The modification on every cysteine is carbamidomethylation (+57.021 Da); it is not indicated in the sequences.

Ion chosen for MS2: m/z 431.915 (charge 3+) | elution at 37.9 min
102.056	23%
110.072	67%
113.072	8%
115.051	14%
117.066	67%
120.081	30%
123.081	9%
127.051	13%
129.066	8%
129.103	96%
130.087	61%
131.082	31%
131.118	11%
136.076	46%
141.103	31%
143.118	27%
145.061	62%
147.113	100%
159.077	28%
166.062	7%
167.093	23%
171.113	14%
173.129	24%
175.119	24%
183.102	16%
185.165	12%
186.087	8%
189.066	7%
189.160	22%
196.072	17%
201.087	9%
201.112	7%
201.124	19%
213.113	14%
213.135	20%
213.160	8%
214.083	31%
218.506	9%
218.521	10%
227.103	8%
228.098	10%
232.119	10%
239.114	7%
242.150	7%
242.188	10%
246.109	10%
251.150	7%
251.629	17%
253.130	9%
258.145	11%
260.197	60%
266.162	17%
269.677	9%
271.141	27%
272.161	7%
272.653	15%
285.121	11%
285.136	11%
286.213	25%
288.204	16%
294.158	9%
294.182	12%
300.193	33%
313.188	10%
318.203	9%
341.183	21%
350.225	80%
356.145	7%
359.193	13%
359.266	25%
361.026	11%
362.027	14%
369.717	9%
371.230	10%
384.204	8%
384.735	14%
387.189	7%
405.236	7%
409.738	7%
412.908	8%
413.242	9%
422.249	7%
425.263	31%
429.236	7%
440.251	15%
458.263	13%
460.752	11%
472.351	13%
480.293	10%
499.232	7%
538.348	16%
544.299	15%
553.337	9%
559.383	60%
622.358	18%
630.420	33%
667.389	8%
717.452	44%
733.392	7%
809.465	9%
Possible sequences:
- LK[GG]EAAEIHLR	0.90
Modified residues: a diglycine remnant of ubiquitin on K2; Explained intensity: 13%; Bonds covered: 7 of 9; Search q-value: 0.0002; From protein: WD repeat-containing protein 17 (WDR17, Q8IZU2); Location: 819-828
Fragment matches:
175.119: y1
288.204: y2
425.263: y3
213.135: y3²⁺
538.348: y4
269.677: y4²⁺
667.389: y5
369.717: y6²⁺
809.465: y7
405.236: y7²⁺
460.752: y8-H2O²⁺
102.056: immonium E
110.072: immonium H

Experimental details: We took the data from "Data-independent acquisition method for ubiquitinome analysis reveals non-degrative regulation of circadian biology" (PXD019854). This sample is of Homo sapiens origin. The sample: strain: U2OS; material: cells; treatment: MG132 (proteasome inhibitor); dose: 10 µM; time: 4 h; medium: DMEM with 10% fetal bovine serum; extract: diGly (K-ε-GG) antibody enrichment; fraction: pool P1. The sample was digested using trypsin. Spectra were recorded on Q Exactive using HCD fragmentation.